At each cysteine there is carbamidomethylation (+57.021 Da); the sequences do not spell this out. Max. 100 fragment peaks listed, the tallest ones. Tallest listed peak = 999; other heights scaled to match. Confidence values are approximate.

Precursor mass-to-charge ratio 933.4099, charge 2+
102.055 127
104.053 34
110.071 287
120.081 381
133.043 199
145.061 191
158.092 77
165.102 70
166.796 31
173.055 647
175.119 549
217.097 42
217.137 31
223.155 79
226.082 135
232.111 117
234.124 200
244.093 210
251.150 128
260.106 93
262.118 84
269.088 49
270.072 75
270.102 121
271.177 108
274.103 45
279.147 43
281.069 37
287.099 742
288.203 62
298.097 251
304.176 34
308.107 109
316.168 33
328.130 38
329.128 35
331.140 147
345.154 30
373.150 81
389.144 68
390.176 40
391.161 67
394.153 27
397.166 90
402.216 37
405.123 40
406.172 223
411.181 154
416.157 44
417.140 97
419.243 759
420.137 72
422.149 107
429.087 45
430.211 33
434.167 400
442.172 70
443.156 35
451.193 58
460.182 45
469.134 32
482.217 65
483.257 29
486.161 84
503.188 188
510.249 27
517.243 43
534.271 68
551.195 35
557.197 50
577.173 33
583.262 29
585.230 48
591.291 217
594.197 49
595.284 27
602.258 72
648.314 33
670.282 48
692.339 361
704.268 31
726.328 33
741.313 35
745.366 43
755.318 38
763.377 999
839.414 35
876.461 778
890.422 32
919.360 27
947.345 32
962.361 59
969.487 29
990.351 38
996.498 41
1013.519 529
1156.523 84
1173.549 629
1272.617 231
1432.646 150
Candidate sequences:
- [+43.0058]-ENFCVCHLATGDMLR 99%
Calculated monoisotopic mass: 1864.8019 Da
Matched intensity: 82%
Cleavages seen: 14 of 14
Protein match: Adenylate kinase 2, mitochondrial (AK2, P54819)
Protein's organism: Homo sapiens
Ion assignments:
175.119: y1
288.203: y2
419.243: y3
534.271: y4
591.291: y5
692.339: y6
763.377: y7
876.461: y8
1013.519: y9
1173.549: y10
1272.617: y11
1432.646: y12
173.055: b1
287.099: b2
434.167: b3
594.197: b4
990.351: b7
158.092: y1-NH3
271.177: y2-NH3
402.216: y3-NH3
517.243: y4-NH3
745.366: y7-H2O
996.498: y9-NH3
1156.523: y10-NH3
269.088: b2-H2O
270.072: b2-NH3
416.157: b3-H2O
417.140: b3-NH3
577.173: b4-NH3
145.061: a1
406.172: a3
962.361: a7
223.155: internal HL-CO
232.111: internal CV-CO
234.124: internal NF-CO
251.150: internal HL
260.106: internal CV
262.118: internal NF
270.102: internal CH-CO
274.103: internal TGD
298.097: internal CH
308.107: internal FC
397.166: internal VCH
411.181: internal CHL
420.137: internal CVC
422.149: internal NFC
482.217: internal CHLA
510.249: internal VCHL
557.197: internal CVCH
102.055: immonium E
104.053: immonium M
110.071: immonium H
120.081: immonium F
133.043: immonium C(cam)

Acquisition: Sample origin: Homo sapiens. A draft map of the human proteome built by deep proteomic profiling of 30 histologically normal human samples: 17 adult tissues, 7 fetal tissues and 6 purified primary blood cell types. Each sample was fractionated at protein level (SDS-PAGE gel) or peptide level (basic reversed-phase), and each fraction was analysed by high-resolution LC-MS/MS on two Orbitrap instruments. The sample: clinical group: histologically normal; time: adult; material: CD4+ T cells; extract: basic reversed-phase peptide fractionation; method: basic reversed-phase fractionation, LTQ Orbitrap Velos; fraction: 11. Fragmentation = HCD.